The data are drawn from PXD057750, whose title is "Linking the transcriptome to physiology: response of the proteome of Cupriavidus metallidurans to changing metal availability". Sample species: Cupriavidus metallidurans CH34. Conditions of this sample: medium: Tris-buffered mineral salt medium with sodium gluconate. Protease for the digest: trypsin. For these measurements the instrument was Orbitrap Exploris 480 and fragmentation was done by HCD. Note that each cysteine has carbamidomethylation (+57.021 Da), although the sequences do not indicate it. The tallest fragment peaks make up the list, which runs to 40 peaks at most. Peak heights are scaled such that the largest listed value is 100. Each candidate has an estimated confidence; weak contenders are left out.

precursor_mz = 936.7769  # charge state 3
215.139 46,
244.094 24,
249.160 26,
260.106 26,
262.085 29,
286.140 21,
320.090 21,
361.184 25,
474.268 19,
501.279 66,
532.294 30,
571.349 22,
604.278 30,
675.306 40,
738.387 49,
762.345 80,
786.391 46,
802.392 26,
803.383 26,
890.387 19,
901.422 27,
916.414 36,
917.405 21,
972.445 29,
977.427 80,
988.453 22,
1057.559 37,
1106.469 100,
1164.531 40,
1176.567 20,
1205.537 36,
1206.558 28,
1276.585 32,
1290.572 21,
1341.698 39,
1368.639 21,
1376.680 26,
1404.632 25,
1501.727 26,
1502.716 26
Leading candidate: TLVTGVLCCTAIDGAAVESQSANEADR, 0.99
Modified residues: only the fixed ones | Formula: C113H190N34O45S2 | Precursor mass error: +0.8 ppm | Explained intensity: 46% | Cleavages seen: 13 of 26 | Source protein: Uncharacterized protein (Rmet_5909, Q1LAQ8) | Taxon: Cupriavidus metallidurans
Peak annotations: 1106.469 (y10); 762.345 (y7); 977.427 (y9); 215.139 (b2); 675.306 (y6); 1205.537 (y11); 1276.585 (y12); 604.278 (y5); 262.085 (int(CT)); 361.184 (y3); 1404.632 (y14); 244.094 (int(NE)); 571.349 (b6); 286.140 (int(IDG)); 1176.567 (b11); 890.387 (y8)